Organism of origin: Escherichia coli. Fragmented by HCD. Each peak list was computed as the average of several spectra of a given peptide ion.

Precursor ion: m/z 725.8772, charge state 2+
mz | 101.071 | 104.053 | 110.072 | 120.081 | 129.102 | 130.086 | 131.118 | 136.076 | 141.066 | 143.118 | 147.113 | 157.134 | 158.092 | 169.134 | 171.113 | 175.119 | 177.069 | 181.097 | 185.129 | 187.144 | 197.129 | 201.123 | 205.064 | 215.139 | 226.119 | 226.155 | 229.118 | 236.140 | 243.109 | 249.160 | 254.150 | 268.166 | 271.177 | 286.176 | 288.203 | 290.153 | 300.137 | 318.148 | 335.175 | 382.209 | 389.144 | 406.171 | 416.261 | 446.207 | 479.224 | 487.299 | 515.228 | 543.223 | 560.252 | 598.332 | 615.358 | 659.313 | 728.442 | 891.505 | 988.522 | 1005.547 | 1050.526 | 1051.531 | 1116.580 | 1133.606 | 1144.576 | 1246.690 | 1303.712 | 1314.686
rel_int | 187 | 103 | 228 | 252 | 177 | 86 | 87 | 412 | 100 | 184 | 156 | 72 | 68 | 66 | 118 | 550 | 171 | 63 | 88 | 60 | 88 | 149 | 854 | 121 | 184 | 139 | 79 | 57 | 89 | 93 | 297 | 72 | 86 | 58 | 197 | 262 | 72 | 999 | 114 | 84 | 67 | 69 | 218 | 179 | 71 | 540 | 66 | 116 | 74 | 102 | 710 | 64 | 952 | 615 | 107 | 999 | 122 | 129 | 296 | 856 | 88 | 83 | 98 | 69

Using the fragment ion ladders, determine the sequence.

The precursor is at m/z 725.8772, its charge is 2+, and its neutral mass is 1449.740 Da.

The y series is read from the C-terminus and starts from water plus a proton (19.018):
y1 175.119: +156.101 = R
y2 288.203: +113.084 = L/I
y3 416.261: +128.058 = Q
y4 487.299: +71.038 = A
y5 615.358: +128.059 = Q
y6 728.442: +113.084 = L/I
y7 891.505: +163.063 = Y
y8 1005.547: +114.042 = N
y9 1133.606: +128.059 = Q
y10 1246.690: +113.084 = L/I
y11 1303.712: +57.022 = G
Whole peptide (MH+) minus the last y ion: 147.04 = M(+15.99)

b ladder, starting at 1.007 for a proton, read from the N-terminus:
b2 205.064: +204.057 = a gap that could be C + T, or G + M(+15.99)
b3 318.148: +113.084 = L/I
b4 446.207: +128.059 = Q
b5 560.252: +114.045 = N

matched_peptide = M[+15.9949]GLQNYLQAQIR; calculated_mass = 1449.740 Da. Telling L from I takes more than these masses.

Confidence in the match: 0.99
Explained peaks: b(3)+ at 318.15, y(8)+ at 1005.55, y(6)+ at 728.44, y(9)+ at 1133.61, b(2)+ at 205.06, y(5)+ at 615.36, y(7)+ at 891.51, y(1)+ at 175.12, y(4)+ at 487.30, Y immonium at 136.08, b(3)-CH4SO+ at 254.15, y(9)-NH3+ at 1116.58, a(3)+ at 290.15, y(3)+ at 416.26, y(2)+ at 288.20, Q immonium at 101.07, int GL-CO at 143.12, b(4)+ at 446.21, a(2)+ at 177.07, int GL at 171.11, b(5)-NH3+ at 543.22, y(8)-NH3+ at 988.52, M immonium at 104.05, y(5)-NH3+ at 598.33, b(2)-CH4SO+ at 141.07, y(11)+ at 1303.71, int QN at 243.11, y(2)-NH3+ at 271.18, b(4)-CH4SO+ at 382.21, y(10)+ at 1246.69, b(5)+ at 560.25, b(3)-H2O+ at 300.14, int QNY at 406.17, y(1)-NH3+ at 158.09, b(6)-CH4SO+ at 659.31